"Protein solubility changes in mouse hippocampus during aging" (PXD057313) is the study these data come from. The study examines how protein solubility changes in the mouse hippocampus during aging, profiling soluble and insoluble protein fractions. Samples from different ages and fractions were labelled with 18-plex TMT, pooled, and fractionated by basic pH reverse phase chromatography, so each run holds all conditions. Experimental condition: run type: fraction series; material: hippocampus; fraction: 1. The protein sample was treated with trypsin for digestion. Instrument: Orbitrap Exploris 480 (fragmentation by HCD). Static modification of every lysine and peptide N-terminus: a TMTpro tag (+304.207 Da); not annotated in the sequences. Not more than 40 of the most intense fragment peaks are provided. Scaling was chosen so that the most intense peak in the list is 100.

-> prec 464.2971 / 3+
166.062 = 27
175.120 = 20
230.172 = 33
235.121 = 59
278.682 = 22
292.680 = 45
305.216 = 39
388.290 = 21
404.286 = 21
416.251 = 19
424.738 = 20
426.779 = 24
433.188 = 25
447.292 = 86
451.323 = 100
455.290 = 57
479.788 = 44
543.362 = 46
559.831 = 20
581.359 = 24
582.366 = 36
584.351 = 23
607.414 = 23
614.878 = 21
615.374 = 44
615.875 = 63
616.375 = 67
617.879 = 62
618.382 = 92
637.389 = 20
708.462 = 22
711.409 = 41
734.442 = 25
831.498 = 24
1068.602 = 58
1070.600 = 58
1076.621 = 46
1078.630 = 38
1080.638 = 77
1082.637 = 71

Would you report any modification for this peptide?
Nope.

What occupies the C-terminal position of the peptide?
Lysine [K].

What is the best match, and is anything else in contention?
#1 VRPPGEK [0.98]

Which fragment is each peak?
451.323 y1+; 543.362 b2-NH3+; 305.216 cleaved tag; 734.442 y4+; 831.498 y5+; 404.286 b1+; 637.389 y3+; 416.251 y5++

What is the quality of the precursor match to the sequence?
m/z (calc) = 464.2936; error = +7.6 ppm.